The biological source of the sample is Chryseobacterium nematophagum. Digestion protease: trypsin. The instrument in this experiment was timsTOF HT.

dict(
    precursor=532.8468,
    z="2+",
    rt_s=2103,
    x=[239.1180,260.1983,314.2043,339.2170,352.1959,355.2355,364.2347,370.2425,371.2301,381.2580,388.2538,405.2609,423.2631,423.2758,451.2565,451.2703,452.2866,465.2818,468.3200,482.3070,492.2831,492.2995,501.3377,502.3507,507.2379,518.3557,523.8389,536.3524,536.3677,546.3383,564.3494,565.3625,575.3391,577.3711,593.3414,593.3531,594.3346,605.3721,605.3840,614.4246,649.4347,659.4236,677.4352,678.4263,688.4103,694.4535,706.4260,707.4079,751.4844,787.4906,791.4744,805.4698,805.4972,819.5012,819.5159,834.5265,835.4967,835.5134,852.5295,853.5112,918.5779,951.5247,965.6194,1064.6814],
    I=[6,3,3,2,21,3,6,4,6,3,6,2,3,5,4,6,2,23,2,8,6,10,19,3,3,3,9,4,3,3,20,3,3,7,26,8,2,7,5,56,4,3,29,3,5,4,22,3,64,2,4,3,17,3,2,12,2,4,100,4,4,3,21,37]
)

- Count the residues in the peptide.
  9 residues in total.

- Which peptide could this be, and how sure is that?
  VITHLLQIK
Match confidence: 99%
Could also be: nothing close

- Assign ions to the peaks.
  * 260.1983 = y2+
* 314.2043 = b3+
* 339.2170 = b6++
* 352.1959 = int(ITH)
* 355.2355 = int(LLQ)
* 364.2347 = int(HLL)
* 370.2425 = y3-H2O+
* 371.2301 = y3-NH3+
* 388.2538 = y3+
* 451.2703 = b4+
* 465.2818 = int(ITHL)
* 468.3200 = int(LLQI)
* 501.3377 = y4+
* 523.8389 = parent-H2O++
* 536.3524 = a5+
* 546.3383 = b5-H2O+
* 564.3494 = b5+
* 614.4246 = y5+
* 659.4236 = b6-H2O+
* 677.4352 = b6+
* 751.4844 = y6+
* 787.4906 = b7-H2O+
* 805.4972 = b7+
* 834.5265 = y7-H2O+
* 835.4967 = y7-NH3+
* 852.5295 = y7+
* 918.5779 = b8+
* 965.6194 = y8+
* 1064.6814 = parent+

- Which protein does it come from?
  Noncanonical pyrimidine nucleotidase, YjjG family (D1632_00875, A0A3M7LG59), residues 220 to 228 (shared; other genes: 1).